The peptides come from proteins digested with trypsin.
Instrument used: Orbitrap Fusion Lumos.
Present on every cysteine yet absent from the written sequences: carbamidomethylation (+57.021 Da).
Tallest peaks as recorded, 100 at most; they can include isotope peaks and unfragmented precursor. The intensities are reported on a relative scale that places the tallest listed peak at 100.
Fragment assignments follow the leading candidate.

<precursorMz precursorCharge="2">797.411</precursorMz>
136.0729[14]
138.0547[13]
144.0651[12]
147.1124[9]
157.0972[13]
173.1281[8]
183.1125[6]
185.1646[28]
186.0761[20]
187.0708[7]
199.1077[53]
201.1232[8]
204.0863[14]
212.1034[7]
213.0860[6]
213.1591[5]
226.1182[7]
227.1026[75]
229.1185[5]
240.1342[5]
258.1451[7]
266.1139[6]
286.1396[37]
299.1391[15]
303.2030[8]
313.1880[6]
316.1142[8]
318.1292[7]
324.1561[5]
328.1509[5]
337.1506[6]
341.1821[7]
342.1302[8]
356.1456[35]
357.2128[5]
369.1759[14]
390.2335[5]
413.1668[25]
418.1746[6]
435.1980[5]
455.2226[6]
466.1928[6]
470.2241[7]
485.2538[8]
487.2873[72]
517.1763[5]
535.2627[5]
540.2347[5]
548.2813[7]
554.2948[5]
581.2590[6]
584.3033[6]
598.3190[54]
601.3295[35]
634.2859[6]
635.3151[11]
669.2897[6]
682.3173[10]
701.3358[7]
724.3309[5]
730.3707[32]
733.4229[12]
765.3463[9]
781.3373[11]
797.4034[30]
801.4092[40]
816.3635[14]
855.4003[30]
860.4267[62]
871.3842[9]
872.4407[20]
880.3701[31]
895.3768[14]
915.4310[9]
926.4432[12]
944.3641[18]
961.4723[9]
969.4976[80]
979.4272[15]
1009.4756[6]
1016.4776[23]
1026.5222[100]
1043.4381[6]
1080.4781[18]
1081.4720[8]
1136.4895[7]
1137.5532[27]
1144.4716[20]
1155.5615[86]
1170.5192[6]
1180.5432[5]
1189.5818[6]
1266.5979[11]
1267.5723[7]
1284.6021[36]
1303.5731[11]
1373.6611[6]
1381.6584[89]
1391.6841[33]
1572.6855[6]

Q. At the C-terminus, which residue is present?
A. Lysine, symbol K.

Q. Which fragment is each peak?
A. 147.11 (y(1)), 303.20 (y(3)), 390.23 (y(4)), 487.29 (y(5)), 601.33 (y(6)), 730.37 (y(7)), 801.41 (y(8)), 872.44 (y(9)), 969.50 (y(10)), 485.25 (y(10)^2), 1026.52 (y(11)), 1155.56 (y(12)), 1284.60 (y(13)), 1381.66 (y(14)), 213.16 (b(2)), 584.30 (y(6)-NH3), 1137.55 (y(12)-H2O), 1266.60 (y(13)-H2O), 1267.57 (y(13)-NH3), 634.29 (y(13)-NH3^2), 185.16 (a(2)), 797.40 (parent^2), 157.10 (internal-GV), 187.07 (internal-EG), 199.11 (internal-PE-CO), 212.10 (internal-NP), 226.12 (internal-GPA), 227.10 (internal-PE), 240.13 (internal-PAA), 316.11 (internal-EEG), 341.18 (internal-PSGV), 356.15 (internal-PEE), 369.18 (internal-PAAE), 413.17 (internal-PEEG), 581.26 (internal-PEEGPA)

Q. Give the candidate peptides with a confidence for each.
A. VIPEEGPAAENPSGVK
Certainty: 0.99
Not ruled out: n/a

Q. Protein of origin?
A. 2-oxoglutarate dehydrogenase complex component E1 (g.37313, A0A1B6F0F5, Cuerna arida), residues 893 to 908.

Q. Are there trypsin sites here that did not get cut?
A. No site was missed.